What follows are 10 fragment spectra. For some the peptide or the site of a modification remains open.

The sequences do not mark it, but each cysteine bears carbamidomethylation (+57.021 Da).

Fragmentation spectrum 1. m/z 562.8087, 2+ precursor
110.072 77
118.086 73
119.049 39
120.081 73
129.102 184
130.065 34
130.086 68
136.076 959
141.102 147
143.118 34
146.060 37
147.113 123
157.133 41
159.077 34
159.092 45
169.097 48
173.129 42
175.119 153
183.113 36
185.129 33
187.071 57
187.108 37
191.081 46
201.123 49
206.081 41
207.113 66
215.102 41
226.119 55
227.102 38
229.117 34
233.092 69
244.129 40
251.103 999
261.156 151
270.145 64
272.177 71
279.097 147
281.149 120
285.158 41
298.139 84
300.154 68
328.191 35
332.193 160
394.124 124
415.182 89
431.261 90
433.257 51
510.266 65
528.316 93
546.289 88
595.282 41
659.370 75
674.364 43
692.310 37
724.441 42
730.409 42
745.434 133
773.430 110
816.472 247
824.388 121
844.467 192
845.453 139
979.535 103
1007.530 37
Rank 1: LYRPGSVAYV
ID confidence: moderate, 70%
Competing matches: none found
Peak labels: 118.086 = y1+, 281.149 = y2+, 433.257 = b3+, 674.364 = b6+, 773.430 = b7+, 844.467 = b8+, 1007.530 = b9+, 745.434 = a7+, 816.472 = a8+, 979.535 = a9+, 226.119 = int. GSV-H2O, 244.129 = int. GSV, 136.076 = immonium Y

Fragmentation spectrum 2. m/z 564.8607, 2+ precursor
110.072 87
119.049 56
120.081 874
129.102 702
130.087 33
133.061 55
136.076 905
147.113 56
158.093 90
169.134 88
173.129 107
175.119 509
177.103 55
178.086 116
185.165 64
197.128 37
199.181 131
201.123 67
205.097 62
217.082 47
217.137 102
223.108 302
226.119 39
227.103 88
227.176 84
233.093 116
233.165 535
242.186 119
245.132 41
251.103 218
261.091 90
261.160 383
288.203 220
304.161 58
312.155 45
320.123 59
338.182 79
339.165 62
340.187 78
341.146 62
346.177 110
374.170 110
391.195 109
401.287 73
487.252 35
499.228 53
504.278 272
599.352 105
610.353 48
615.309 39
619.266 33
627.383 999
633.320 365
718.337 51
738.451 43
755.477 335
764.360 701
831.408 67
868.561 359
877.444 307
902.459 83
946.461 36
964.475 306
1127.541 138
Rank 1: FLLKPEILR
ID confidence: very strong, 99%
Competing matches: none found
PTMs: none; Formula: C55H93N13O12; Intensity explained: 39%; Protein match: RNA helicase (LOC118274820, A0A2H1VKS8)
Peak labels: 175.119 = y1+, 288.203 = y2+, 401.287 = y3+, 627.383 = y5+, 755.477 = y6+, 868.561 = y7+, 261.160 = b2+, 158.093 = y1-NH3+, 610.353 = y5-NH3+, 738.451 = y6-NH3+, 233.165 = a2+, 340.187 = int. PEI, 120.081 = immonium F

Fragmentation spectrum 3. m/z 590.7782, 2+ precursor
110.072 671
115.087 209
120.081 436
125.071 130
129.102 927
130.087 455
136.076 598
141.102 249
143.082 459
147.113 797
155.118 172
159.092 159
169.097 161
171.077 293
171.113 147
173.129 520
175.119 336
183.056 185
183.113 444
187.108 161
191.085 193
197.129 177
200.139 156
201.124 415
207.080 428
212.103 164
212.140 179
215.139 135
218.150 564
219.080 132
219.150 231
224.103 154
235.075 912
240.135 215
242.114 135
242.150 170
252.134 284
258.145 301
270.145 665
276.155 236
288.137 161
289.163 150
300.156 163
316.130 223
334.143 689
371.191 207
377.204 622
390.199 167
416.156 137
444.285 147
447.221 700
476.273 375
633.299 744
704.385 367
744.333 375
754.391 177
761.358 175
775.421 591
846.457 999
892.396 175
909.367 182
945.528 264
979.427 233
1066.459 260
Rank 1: LSSMQWGGDAK via the M+1 peak
ID confidence: very strong, 99%
Competing matches: none found
PTMs: none; Formula: C50H78N14O17S; Intensity explained: 37%; Protein match: Protein lava lamp-like (LOC118263635, A0A9R0CWJ0)
Peak labels: 147.113 = y1+, 218.150 = y2+, 390.199 = y4+, 447.221 = y5+, 633.299 = y6+, 761.358 = y7+, 892.396 = y8+, 979.427 = y9+, 1066.459 = y10+, 201.124 = b2+, 129.102 = y1-H2O+, 130.087 = y1-NH3+, 200.139 = y2-H2O+, 744.333 = y7-NH3+, 183.113 = b2-H2O+, 270.145 = b3-H2O+, 173.129 = a2+, 416.156 = int. WGGD, 159.092 = immonium W

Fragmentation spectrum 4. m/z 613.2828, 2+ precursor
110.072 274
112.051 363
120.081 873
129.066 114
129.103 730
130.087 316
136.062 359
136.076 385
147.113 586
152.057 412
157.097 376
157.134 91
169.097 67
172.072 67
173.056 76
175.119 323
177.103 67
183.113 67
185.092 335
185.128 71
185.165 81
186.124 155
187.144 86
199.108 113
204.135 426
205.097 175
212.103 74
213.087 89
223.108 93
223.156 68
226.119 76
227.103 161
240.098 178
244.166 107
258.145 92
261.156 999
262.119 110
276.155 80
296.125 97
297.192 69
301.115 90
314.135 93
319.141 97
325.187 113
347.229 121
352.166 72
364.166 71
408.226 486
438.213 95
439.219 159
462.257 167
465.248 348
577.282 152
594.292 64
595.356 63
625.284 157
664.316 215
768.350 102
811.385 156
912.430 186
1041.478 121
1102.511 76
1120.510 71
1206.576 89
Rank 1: SPETFSN(deam)DTVK
ID confidence: very strong, 99%
Competing matches: none found
PTMs: deamidation on N7; Formula: C52H80N12O22; Intensity explained: 36%
Peak labels: 147.113 = y1+, 347.229 = y3+, 462.257 = y4+, 577.282 = y5+, 664.316 = y6+, 811.385 = y7+, 912.430 = y8+, 1041.478 = y9+, 185.092 = b2+, 314.135 = b3+, 129.103 = y1-H2O+, 130.087 = y1-NH3+, 1120.510 = y10-H2O+, 296.125 = b3-H2O+, 157.097 = a2+, 120.081 = immonium F

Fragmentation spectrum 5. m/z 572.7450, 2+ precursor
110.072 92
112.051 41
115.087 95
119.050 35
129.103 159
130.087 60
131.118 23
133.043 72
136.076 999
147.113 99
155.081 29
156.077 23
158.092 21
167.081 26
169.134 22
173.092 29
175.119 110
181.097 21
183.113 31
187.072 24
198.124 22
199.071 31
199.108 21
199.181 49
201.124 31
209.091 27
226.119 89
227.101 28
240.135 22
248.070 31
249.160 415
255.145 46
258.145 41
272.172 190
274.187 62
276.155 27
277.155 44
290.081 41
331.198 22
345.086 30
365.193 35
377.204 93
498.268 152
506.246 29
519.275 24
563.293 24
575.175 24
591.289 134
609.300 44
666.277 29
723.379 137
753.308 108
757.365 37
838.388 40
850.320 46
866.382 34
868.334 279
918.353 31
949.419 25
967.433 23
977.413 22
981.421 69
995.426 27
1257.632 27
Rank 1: YLDSCETEK
ID confidence: very strong, 99%
Competing matches: none found
PTMs: only the fixed ones; Formula: C47H73N11O20S; Intensity explained: 55%
Peak labels: 147.113 = y1+, 276.155 = y2+, 377.204 = y3+, 506.246 = y4+, 666.277 = y5+, 753.308 = y6+, 868.334 = y7+, 981.421 = y8+, 277.155 = b2+, 129.103 = y1-H2O+, 130.087 = y1-NH3+, 258.145 = y2-H2O+, 850.320 = y7-H2O+, 249.160 = a2+, 248.070 = int. SC, 290.081 = int. CE, 133.043 = immonium C(cam), 136.076 = immonium Y

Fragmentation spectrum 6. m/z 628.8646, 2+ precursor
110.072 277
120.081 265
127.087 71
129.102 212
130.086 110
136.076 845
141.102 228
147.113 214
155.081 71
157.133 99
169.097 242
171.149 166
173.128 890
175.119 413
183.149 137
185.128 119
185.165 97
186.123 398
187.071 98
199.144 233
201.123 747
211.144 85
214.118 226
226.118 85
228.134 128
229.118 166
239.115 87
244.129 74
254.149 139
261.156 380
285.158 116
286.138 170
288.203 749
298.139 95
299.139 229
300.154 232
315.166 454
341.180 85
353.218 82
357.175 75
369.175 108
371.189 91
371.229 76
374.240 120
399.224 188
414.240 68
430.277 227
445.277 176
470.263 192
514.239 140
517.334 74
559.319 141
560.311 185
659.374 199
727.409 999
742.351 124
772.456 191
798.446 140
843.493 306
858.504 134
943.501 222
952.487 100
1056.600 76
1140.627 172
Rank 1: SLNVAIVDAINK
ID confidence: very strong, 99%
Competing matches: none found
PTMs: none; Formula: C55H97N15O18; Intensity explained: 34%
Peak labels: 147.113 = y1+, 261.156 = y2+, 374.240 = y3+, 445.277 = y4+, 659.374 = y6+, 772.456 = y7+, 843.493 = y8+, 1056.600 = y10+, 201.123 = b2+, 315.166 = b3+, 129.102 = y1-H2O+, 130.086 = y1-NH3+, 244.129 = y2-NH3+, 298.139 = b3-NH3+, 173.128 = a2+, 286.138 = int. VDA, 300.154 = int. DAI, 399.224 = int. AIVD

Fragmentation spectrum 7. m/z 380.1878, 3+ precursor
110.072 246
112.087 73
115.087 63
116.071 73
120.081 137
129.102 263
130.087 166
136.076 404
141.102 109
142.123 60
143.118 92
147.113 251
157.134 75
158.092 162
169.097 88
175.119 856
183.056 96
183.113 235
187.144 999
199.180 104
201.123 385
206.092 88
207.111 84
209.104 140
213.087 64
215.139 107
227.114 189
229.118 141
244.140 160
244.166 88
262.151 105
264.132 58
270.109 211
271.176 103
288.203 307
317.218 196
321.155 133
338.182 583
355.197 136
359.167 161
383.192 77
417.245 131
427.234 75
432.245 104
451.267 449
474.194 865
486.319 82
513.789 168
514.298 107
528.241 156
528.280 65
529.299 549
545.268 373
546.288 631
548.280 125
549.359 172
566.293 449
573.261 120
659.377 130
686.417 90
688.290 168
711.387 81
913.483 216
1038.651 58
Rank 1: SRN(deam)DVDLYR
ID confidence: very strong, 99%
Competing matches: none found
PTMs: deamidation on N3; Formula: C47H75N15O18; Intensity explained: 39%
Peak labels: 175.119 = y1+, 338.182 = y2+, 451.267 = y3+, 566.293 = y4+, 244.140 = b2+, 359.167 = b3+, 474.194 = b4+, 573.261 = b5+, 688.290 = b6+, 158.092 = y1-NH3+, 321.155 = y2-NH3+, 548.280 = y4-H2O+, 227.114 = b2-NH3+, 545.268 = a5+, 112.087 = immonium R-NH3, 136.076 = immonium Y

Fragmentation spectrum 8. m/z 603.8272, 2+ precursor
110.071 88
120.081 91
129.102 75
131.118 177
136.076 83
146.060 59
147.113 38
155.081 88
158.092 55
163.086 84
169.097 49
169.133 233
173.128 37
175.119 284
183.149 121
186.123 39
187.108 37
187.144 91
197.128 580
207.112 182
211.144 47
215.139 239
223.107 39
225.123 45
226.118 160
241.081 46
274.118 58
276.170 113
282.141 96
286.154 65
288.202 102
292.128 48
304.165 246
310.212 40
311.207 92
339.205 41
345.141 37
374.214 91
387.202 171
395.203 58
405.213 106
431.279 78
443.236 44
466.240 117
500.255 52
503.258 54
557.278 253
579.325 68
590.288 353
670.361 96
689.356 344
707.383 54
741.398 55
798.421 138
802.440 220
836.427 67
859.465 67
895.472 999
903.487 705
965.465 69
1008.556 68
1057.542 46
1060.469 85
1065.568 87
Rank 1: LW(kyn)TLVSEQAR
ID confidence: strong, 90%
Competing matches: none found
PTMs: oxidation to kynurenine on W2; Formula: C53H87N15O17; Intensity explained: 33%; Protein match: Large ribosomal subunit protein uL15 (LOC118281682, Q962T8)
Peak labels: 175.119 = y1+, 374.214 = y3+, 503.258 = y4+, 590.288 = y5+, 689.356 = y6+, 802.440 = y7+, 903.487 = y8+, 304.165 = b2+, 405.213 = b3+, 158.092 = y1-NH3+, 286.154 = b2-H2O+, 387.202 = b3-H2O+, 276.170 = a2+, 345.141 = int. SEQ

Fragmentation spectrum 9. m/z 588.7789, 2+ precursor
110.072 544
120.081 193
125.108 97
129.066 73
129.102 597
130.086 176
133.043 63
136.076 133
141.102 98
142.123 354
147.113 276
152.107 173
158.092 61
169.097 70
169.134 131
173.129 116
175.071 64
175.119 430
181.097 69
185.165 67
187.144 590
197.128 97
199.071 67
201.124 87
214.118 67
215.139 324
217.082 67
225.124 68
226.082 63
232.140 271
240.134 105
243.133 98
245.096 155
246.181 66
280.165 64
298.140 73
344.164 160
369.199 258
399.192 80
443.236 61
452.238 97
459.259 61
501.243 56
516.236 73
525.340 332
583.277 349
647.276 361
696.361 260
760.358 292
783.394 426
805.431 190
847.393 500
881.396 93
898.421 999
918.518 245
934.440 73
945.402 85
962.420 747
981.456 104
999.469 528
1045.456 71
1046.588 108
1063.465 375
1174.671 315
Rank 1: LTN(deam)SLMM(ox)HGR
ID confidence: strong, 95%
Competing matches: none found
PTMs: deamidation on N3 and oxidation on M7; Formula: C47H81N15O16S2; Intensity explained: 58%
Peak labels: 175.119 = y1+, 232.140 = y2+, 369.199 = y3+, 516.236 = y4+, 647.276 = y5+, 760.358 = y6+, 847.393 = y7+, 962.420 = y8+, 1063.465 = y9+, 215.139 = b2+, 158.092 = y1-NH3+, 452.238 = y4-CH4SO+, 583.277 = y5-CH4SO+, 696.361 = y6-CH4SO+, 783.394 = y7-CH4SO+, 898.421 = y8-CH4SO+, 999.469 = y9-CH4SO+, 1045.456 = y9-H2O+, 197.128 = b2-H2O+, 399.192 = b4-H2O+, 187.144 = a2+, 110.072 = immonium H

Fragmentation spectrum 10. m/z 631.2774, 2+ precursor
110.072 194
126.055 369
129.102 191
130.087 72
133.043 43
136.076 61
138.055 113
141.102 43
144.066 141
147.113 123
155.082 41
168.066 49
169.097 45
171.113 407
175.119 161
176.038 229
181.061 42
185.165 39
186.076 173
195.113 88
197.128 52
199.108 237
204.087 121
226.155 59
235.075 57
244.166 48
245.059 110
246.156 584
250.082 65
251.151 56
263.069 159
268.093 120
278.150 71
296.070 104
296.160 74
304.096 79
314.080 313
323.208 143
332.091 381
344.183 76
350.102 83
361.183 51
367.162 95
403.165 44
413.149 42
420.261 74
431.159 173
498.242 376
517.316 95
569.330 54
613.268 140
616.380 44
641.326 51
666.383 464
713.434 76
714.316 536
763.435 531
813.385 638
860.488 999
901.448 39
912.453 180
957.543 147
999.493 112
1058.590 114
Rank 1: (fo)-M(ox)SSVVTDHDAR
ID confidence: strong, 90%
Competing matches: none found
PTMs: formylation on the N-terminus and oxidation on M1; Formula: C49H80N16O21S; Intensity explained: 39%; Protein match: Tyrosine--tRNA ligase (LOC126913064, A0A2H1V1Y3)
Peak labels: 175.119 = y1+, 246.156 = y2+, 361.183 = y3+, 498.242 = y4+, 613.268 = y5+, 714.316 = y6+, 813.385 = y7+, 912.453 = y8+, 999.493 = y9+, 176.038 = b1+, 263.069 = b2+, 350.102 = b3+, 245.059 = b2-H2O+, 332.091 = b3-H2O+, 431.159 = b4-H2O+, 235.075 = a2+, 110.072 = immonium H

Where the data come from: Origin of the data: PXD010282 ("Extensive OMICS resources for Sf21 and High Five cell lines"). Species in the dataset: Spodoptera frugiperda and Trichoplusia ni. The protein sample was treated with trypsin for digestion. Charge deconvolution was applied to those fragments whose charge was readable.